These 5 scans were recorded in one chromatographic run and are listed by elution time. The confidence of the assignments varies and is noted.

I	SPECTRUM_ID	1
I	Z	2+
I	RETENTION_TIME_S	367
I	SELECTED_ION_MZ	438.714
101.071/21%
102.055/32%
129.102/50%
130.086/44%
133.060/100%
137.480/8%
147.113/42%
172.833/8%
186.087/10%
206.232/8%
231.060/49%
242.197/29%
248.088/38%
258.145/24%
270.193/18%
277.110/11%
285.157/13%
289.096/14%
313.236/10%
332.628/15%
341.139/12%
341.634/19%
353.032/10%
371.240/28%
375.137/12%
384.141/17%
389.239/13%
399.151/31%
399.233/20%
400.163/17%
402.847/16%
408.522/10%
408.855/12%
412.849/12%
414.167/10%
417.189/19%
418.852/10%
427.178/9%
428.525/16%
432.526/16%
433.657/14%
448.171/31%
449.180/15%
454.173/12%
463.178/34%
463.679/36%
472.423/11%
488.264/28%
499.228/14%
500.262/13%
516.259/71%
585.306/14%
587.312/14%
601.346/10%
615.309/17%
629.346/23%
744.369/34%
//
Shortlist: {"KCGQVLDN": "75%"}
Peak identities: imm. Q 101.071; y1 133.060; y2-17 231.060; y2 248.088; internal-GQV 285.157; internal-CGQ 289.096; b4-17 400.163; b4 417.189; a5 488.264; b5-17 499.228; b5 516.259; a6 601.346; b6 629.346; b7 744.369

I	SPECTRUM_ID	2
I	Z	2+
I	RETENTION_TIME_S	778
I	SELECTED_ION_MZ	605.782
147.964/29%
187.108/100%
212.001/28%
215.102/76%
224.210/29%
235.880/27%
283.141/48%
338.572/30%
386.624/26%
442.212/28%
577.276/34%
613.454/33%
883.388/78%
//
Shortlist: {"DVLTNNYDEK": "60%"}
Peak identities: a2 187.108; b2 215.102; y7 883.388

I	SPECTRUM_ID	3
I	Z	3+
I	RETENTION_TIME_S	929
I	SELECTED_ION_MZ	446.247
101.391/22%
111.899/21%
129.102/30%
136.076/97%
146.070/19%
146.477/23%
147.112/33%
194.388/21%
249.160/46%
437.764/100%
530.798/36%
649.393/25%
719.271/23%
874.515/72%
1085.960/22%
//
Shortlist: {"LYGEPQQVFKK": "90%"}
Peak identities: y1-18 129.102; imm. Y 136.076; y1 147.112; a2 249.160; y7^2 437.764; y9^2 530.798; y5 649.393; y7 874.515

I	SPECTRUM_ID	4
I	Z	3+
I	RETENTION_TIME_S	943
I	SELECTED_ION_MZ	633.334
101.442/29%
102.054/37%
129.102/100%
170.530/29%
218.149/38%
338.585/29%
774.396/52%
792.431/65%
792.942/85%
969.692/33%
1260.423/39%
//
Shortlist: {"ANEPKDLVEKGQEIEAK": "60%"}
Peak identities: imm. E 102.054; y1-18 129.102; y2 218.149; y7 774.396; y14^2 792.431

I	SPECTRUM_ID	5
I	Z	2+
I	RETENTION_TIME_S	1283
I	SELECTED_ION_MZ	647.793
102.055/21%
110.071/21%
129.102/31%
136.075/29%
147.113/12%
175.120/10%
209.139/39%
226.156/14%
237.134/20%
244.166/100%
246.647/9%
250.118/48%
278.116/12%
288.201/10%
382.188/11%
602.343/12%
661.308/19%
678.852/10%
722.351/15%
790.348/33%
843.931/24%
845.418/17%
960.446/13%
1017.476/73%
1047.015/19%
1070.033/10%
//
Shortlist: {"NYGDNEQWLR": "95%"}
Peak identities: imm. E 102.055; imm. Y 136.075; y1 175.120; a2 250.118; b2 278.116; y2 288.201; y4 602.343; y6 845.418; y7 960.446; y8 1017.476

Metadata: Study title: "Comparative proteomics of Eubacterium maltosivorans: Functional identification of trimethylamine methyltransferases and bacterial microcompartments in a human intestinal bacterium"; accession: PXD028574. The sample was sourced from Eubacterium maltosivorans. Eubacterium maltosivorans, a human gut bacterium, was grown on different quaternary amines (carnitine, choline, betaine) and a further condition to identify proteins such as trimethylamine methyltransferases and bacterial microcompartment proteins involved in their degradation. Each condition was done in two biological replicates and analysed by shotgun proteomics. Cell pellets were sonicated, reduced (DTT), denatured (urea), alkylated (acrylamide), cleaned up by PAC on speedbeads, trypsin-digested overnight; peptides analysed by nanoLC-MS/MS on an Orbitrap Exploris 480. Recorded for this sample: material: cells; medium: basal medium with 2.5 g/L peptone and 2.5 g/L yeast extract; time: late exponential phase. Peptides were produced with trypsin as the protease. For these measurements the instrument was Orbitrap Exploris 480 and fragmentation was done by HCD.